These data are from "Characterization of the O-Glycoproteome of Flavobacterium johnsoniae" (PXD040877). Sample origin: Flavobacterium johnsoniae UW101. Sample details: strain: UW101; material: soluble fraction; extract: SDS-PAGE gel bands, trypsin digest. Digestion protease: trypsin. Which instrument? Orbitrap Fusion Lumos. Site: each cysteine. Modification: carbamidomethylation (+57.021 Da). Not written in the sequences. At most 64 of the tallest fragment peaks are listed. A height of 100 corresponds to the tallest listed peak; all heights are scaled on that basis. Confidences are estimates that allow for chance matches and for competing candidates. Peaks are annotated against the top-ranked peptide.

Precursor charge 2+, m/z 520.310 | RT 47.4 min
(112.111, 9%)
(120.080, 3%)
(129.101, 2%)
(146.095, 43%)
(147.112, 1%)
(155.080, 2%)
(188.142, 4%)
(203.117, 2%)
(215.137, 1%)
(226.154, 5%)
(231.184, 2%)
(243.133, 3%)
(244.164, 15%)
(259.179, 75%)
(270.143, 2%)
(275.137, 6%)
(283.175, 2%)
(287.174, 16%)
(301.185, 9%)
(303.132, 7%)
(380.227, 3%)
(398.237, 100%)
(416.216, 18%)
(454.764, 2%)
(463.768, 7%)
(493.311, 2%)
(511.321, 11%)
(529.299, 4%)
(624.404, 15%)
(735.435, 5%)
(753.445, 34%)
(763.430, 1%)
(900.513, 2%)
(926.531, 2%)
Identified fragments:
147.112	y1
244.164	y2
301.185	y3
398.237	y4
511.321	y5
624.404	y6
753.445	y7
900.513	y8
287.174	b2
416.216	b3
529.299	b4
129.101	y1-H2O
226.154	y2-H2O
283.175	y3-H2O
380.227	y4-H2O
735.435	y7-H2O
112.111	a1
259.179	a2
155.080	internal PG
215.137	internal EI-CO
243.133	internal EI
120.080	imm. F
Peptide candidates:
  (+26)-LFEIIPGPK (prob. 80%)
  none of these (prob. 20%)